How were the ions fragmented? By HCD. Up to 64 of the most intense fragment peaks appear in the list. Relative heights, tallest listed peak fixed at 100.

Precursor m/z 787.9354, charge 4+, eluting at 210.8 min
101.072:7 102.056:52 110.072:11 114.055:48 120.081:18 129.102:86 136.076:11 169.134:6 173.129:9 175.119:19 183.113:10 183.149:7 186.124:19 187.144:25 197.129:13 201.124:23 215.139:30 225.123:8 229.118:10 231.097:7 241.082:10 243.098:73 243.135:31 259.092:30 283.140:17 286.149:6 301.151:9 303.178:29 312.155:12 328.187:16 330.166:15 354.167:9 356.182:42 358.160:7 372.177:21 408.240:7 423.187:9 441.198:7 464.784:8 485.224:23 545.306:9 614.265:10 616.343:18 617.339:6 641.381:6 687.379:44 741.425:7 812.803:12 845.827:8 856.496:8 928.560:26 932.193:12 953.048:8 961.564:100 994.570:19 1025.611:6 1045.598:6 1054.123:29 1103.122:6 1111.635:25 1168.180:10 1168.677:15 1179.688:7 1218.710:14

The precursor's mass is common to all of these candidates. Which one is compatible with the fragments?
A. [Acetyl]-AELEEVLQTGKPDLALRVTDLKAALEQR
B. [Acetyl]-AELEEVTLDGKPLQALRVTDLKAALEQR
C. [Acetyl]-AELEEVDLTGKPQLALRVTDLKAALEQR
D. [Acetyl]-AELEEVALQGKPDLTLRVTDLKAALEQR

The answer is B. Count the b and y ions that match: 16 for A, 24 for B, 20 for C and 16 for D.

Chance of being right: 99%
Fragment matches: 101.072: Imm-Q, 102.056: Imm-E, 114.055: b1, 173.129: internal VT-CO, 175.119: y1, 183.113: internal VT-H2O, 186.124: internal GK, 187.144: internal TL-CO, 197.129: internal TL-H2O, 201.124: internal VT, 215.139: internal TL, 225.123: internal EL-H2O, 229.118: internal EV, 231.097: internal EE-CO, 241.082: internal EE-H2O, 243.098: b2, 243.135: internal EL, 259.092: internal EE, 286.149: y2-NH3, 301.151: internal DGK, 303.178: y2, 312.155: internal EVT-H2O, 328.187: a3, 330.166: internal EVT, 354.167: internal ELE-H2O, 356.182: b3, 358.160: internal EEV, 372.177: internal ELE, 408.240: y7++, 464.784: y8++, 485.224: b4, 545.306: y4, 614.265: b5, 616.343: y5, 641.381: y17+++, 687.379: y6, 741.425: y20+++, 812.803: y22+++, 845.827: y23+++, 856.496: y15++, 928.560: y8, 953.048: y17-NH3++, 961.564: y17++, 1025.611: y18++, 1054.123: y19++, 1103.122: y20-NH3++, 1111.635: y20++, 1168.180: y21++, 1168.677: y21++ iso1, 1218.710: y22++